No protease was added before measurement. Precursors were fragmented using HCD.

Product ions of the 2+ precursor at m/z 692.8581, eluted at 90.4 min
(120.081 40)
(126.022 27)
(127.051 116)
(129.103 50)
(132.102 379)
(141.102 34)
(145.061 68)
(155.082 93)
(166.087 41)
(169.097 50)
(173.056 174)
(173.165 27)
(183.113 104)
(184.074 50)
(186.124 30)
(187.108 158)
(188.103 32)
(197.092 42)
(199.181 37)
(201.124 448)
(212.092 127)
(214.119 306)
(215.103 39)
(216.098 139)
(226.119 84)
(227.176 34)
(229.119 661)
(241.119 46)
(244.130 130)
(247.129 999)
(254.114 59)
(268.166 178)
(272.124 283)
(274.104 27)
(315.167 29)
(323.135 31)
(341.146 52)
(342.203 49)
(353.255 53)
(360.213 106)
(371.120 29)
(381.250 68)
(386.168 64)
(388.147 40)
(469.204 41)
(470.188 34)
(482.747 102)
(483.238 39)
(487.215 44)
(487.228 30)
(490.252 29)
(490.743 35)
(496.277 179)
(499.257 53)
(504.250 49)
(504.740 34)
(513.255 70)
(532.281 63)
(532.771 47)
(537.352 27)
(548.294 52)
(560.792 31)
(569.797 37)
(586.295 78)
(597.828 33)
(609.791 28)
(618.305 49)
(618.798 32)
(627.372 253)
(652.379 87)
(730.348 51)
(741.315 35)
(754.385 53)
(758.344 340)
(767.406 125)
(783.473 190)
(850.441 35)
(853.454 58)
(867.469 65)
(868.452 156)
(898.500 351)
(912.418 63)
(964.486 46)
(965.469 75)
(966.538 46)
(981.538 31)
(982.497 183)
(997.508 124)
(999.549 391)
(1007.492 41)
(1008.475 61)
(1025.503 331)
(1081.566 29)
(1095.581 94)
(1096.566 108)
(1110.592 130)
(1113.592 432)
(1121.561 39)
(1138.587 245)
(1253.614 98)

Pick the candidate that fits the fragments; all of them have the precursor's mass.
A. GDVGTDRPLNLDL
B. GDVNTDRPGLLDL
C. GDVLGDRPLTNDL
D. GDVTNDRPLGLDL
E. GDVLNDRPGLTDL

B, sequence GDVNTDRPGLLDL. Matched b and y ions by option: 11 for A, 19 for B, 8 for C, 16 for D and 9 for E.

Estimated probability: 0.99
Marked peaks: y1 = 132.102, a2 = 145.061, internal PG = 155.082, b2 = 173.056, internal VN-28 = 186.124, internal DV-28 = 187.108, internal NT-28 = 188.103, internal LL-28 = 199.181, internal VN = 214.119, internal DV = 215.103, internal NT = 216.098, internal LL = 227.176, y2-18 = 229.119, a3 = 244.130, y2 = 247.129, b3-18 = 254.114, internal PGL = 268.166, b3 = 272.124, internal VNT = 315.167, y3-18 = 342.203, y3 = 360.213, internal PGLL = 381.250, b4 = 386.168, b5-18 = 469.204, b5-17 = 470.188, b5 = 487.215, internal NTDR = 487.228, internal PGLLD = 496.277, b10-18^2 = 504.250, b10-17^2 = 504.740, b10^2 = 513.255, y10-18^2 = 548.294, b11-18^2 = 560.792, b11^2 = 569.797, y11-18^2 = 597.828, b12-18^2 = 618.305, b12-17^2 = 618.798, y6 = 627.372, a7 = 730.348, b7-17 = 741.315, b7 = 758.344, y7 = 783.473, y8 = 898.500, b9 = 912.418, y9-18 = 981.538, a10 = 997.508, y9 = 999.549, b10-18 = 1007.492, b10-17 = 1008.475, b10 = 1025.503, y10-18 = 1095.581, y10-17 = 1096.566, a11 = 1110.592, y10 = 1113.592, b11-17 = 1121.561, b11 = 1138.587, b12 = 1253.614